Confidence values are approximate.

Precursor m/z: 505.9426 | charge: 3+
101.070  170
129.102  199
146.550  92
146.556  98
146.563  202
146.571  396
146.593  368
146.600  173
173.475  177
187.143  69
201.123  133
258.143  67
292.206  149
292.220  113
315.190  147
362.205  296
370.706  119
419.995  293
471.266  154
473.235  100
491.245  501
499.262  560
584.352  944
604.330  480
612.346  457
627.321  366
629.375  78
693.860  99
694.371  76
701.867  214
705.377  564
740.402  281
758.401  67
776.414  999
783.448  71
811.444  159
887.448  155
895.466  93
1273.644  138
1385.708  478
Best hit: IDRNIQATLESQK
Est. probability: 99%
Modified residues: none | Error: +0.5 ppm | Intensity explained: 71% | From protein: Tumor necrosis factor alpha-induced protein 3 (TNFAIP3, P21580) | Position in protein: 69-81
Peak assignments: y7 (776.41) | a5 (584.35) | y6 (705.38) | b4 (499.26) | y4 (491.25) | y5 (604.33) | y12-NH3 (1385.71) | b5 (612.35) | y3 (362.21) | b6 (740.40) | y12²⁺ (701.87) | y1-H2O (129.10) | immonium Q (101.07) | b7 (811.44) | y8-NH3 (887.45) | a4 (471.27) | a2 (201.12) | b6²⁺ (370.71) | y4-H2O (473.24) | b8-NH3 (895.47) | a7 (783.45) | y2-NH3 (258.14) | y7-H2O (758.40)

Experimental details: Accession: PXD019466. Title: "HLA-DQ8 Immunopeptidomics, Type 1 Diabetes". The sample was obtained from Homo sapiens. Conditions of this sample: material: B lymphoblastoid cells (EBV-transformed), HLA-DQ8 immunopurified peptides; extract: anti-HLA-DQ immunoaffinity, acid elution. The workflow contained no protease digestion step. For these measurements the instrument was Orbitrap Fusion.